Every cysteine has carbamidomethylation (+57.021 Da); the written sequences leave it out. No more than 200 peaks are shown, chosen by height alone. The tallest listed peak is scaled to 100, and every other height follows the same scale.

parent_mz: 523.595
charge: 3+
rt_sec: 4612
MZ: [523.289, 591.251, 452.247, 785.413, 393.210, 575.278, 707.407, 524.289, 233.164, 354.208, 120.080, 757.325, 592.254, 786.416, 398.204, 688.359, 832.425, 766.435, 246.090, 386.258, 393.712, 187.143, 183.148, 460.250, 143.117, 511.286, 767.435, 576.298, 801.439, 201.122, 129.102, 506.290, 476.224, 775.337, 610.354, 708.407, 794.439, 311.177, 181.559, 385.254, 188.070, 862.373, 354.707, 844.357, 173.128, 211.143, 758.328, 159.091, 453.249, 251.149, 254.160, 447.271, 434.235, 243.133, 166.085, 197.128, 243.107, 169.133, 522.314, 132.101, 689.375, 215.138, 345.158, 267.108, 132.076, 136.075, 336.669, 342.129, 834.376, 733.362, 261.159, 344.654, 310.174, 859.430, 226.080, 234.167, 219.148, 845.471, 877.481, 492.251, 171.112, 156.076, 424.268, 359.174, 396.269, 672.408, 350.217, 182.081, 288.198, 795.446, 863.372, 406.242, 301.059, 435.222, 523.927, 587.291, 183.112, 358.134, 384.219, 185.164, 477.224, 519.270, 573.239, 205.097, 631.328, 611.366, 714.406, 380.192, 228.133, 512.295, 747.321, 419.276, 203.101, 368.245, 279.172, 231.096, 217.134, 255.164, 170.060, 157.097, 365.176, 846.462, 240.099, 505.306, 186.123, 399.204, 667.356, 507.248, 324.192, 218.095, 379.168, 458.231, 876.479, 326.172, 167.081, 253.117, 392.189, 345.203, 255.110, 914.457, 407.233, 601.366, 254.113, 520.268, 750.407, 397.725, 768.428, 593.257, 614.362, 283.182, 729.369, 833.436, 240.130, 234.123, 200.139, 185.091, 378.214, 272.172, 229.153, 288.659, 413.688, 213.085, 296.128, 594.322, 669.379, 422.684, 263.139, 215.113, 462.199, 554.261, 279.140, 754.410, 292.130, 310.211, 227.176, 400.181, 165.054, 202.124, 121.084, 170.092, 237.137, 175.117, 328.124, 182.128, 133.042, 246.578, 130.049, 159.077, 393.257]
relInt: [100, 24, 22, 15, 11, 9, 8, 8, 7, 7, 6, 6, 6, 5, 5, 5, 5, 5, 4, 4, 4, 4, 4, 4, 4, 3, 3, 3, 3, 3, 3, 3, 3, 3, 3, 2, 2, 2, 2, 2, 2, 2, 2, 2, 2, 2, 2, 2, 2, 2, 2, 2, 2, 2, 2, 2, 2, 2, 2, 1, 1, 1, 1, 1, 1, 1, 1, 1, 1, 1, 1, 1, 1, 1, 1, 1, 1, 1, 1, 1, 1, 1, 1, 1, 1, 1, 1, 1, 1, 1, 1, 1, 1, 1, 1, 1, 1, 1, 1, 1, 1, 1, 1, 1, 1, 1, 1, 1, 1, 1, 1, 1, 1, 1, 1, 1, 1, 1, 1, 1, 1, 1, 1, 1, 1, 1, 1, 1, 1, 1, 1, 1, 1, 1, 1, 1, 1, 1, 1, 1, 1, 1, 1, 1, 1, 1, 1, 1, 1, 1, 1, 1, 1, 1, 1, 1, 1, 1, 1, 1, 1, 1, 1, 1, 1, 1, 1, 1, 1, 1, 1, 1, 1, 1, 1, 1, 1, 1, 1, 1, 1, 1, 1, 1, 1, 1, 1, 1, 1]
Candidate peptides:
#1 DRGFDPSSPVLHEL - 0.99
Modified residues: none
Formula: C69H105N19O23
Theoretical neutral mass: 1567.7631 Da
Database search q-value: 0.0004
Protein: Syntaxin-binding protein 1 (STXBP1, P61764)
Species: Homo sapiens
Observed mass: 1567.763 Da
Order not shown by the fragments: D1-F4, H12-E13
Labelled peaks: 132.101 (y1 +L) | 398.204 (y3 +HE) | 511.286 (y4 +L) | 610.354 (y5 +V) | 707.407 (y6 +P) | 354.208 (y6++) | 794.439 (y7 +S) | 397.725 (y7++) | 476.224 (b4) | 591.251 (b5 +D) | 296.128 (b5++) | 344.654 (b6++ +P) | 775.337 (b7 +S) | 862.373 (b8 +S) | 243.133 (y2-H2O) | 380.192 (y3-H2O) | 345.203 (y6-H2O++) | 255.110 (b2-NH3) | 156.076 (b3-H2O++) | 573.239 (b5-H2O) | 757.325 (b7-H2O) | 379.168 (b7-H2O++) | 844.357 (b8-H2O) | 422.684 (b8-H2O++) | 834.376 (a8) | 310.211 (int. PVL) | 350.217 (int. VLH) | 447.271 (int. PVLH) | 120.080 (immonium F) | 121.084 (immonium F isotope) | 354.707 (y6++ isotope) | 399.204 (y3 isotope) | 477.224 (b4 isotope) | 592.254 (b5 isotope) | 593.257 (b5 2nd isotope) | 708.407 (y6 isotope) | 758.328 (b7-H2O isotope) | 795.446 (y7 isotope) | 863.372 (b8 isotope)

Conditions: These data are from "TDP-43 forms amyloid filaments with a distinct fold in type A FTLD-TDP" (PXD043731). Sample source (organism): Homo sapiens. The enzyme used for digestion was chymotrypsin. Spectra were acquired by HCD fragmentation; the instrument was Orbitrap Eclipse.